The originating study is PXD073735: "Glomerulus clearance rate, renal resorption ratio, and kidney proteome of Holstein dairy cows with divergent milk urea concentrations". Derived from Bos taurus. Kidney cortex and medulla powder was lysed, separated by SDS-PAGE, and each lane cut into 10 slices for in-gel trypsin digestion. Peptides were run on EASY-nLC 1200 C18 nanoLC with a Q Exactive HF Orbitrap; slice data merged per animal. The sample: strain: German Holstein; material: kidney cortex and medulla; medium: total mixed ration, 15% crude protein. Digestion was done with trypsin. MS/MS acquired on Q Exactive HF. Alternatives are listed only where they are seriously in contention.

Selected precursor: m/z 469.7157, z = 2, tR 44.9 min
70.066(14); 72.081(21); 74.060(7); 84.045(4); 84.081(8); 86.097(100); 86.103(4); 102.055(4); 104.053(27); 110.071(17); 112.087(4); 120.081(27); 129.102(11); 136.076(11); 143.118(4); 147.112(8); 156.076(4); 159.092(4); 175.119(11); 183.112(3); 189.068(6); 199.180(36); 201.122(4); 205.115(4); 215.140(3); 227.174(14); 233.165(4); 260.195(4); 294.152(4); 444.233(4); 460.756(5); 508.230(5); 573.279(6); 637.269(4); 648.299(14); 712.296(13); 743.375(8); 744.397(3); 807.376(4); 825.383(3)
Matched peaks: 84.045 = imm E-H2O, 86.097 = imm L/I, 102.055 = imm E, 104.053 = imm M, 112.087 = imm R-NH3, 159.092 = imm W, 175.119 = y_1, 189.068 = b_2, 444.233 = y_3-CH4SO, 508.230 = y_3, 637.269 = y_4, 743.375 = y_6-CH4SO, 807.376 = y_6
Leading candidate: MGIEWM[Oxidation]R
Assignment confidence: more likely than not
Alternative assignments: MGIEW[Oxidation]MR (less likely)